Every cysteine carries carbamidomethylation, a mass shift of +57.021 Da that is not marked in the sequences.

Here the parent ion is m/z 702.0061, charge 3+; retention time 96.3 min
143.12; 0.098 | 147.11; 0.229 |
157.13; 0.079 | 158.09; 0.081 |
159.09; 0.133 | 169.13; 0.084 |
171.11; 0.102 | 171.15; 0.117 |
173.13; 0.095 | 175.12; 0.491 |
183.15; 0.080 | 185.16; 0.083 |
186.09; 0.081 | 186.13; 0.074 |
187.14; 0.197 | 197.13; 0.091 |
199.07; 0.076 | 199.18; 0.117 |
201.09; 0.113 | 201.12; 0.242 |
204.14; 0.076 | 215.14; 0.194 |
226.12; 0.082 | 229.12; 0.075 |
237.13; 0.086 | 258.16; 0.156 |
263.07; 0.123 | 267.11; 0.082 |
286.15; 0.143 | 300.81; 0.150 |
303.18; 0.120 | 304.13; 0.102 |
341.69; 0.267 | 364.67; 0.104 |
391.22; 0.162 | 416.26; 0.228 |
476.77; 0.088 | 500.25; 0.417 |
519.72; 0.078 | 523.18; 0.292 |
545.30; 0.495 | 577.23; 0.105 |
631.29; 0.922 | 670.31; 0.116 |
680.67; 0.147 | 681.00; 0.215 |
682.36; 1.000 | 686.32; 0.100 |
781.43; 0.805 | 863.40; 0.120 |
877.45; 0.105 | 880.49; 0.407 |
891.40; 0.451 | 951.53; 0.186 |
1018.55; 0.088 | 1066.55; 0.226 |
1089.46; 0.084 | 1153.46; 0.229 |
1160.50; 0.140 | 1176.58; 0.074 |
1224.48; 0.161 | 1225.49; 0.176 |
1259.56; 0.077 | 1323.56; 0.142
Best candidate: DRLDMPYM[Oxidation]DAVVHEIQR (0.99)
Elemental formula: C89H142N26O29S2
Precursor mass error: +4.1 ppm
Bond coverage: 13 of 16
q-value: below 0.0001
Protein match: Cytochrome P450 2E1 (Cyp2e1, P05182)
Residues: 343-359
Neutral mass: 2102.996 Da
Residues whose order the peaks leave open: D1-D4
Ion assignments: y1 = 175.12, y2 = 303.18, y3 = 416.26, y4 = 545.30, y5 = 682.36, y5++ = 341.69, y6 = 781.43, y6++ = 391.22, y7 = 880.49, y8 = 951.53, y9 = 1066.55, b4 = 500.25, b5 = 631.29, b6++ = 364.67, b7 = 891.40, b8++ = 519.72, b9 = 1153.46, b9++ = 577.23, b10 = 1224.48, b11 = 1323.56, y1-NH3 = 158.09, y2-NH3 = 286.15, b9-CH4SO = 1089.46, b10-CH4SO = 1160.50, AV-CO internal = 143.12, AV internal = 171.11, LD-CO internal = 201.12, LD internal = 229.12, VH internal = 237.13, M[Oxidation]D internal = 263.07, HE internal = 267.11, PYM[Oxidation]D internal = 523.18, b10 isotope = 1225.49

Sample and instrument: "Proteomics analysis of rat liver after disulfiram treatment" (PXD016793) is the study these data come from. Species: Rattus norvegicus. Peptides were generated by digestion with trypsin. Fragmentation: HCD; instrument: Q Exactive.